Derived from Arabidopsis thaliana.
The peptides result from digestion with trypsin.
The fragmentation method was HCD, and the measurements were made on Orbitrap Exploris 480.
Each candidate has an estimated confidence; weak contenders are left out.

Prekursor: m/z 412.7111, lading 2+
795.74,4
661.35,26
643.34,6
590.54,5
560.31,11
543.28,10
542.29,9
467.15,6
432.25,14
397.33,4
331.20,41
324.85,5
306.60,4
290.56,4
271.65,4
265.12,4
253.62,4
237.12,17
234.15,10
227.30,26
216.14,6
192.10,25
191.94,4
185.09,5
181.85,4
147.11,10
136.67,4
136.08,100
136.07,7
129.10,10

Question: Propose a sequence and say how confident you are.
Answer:
1. YTQTPSK (99%)

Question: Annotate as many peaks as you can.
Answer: 147.11 [y(1)], 234.15 [y(2)], 331.20 [y(3)], 432.25 [y(4)], 560.31 [y(5)], 661.35 [y(6)], 265.12 [b(2)], 129.10 [y(1)-H2O], 216.14 [y(2)-H2O], 542.29 [y(5)-H2O], 543.28 [y(5)-NH3], 271.65 [y(5)-H2O++], 643.34 [y(6)-H2O], 237.12 [a(2)], 185.09 [internal PS], 136.08 [immonium Y]

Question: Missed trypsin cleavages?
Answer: Count: 0.

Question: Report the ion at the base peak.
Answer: What appears at m/z 136.08 is immonium Y, namely the immonium ion of tyrosine.

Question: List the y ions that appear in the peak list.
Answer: y1, y2, y3, y4, y5 and y6.

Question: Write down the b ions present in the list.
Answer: b2.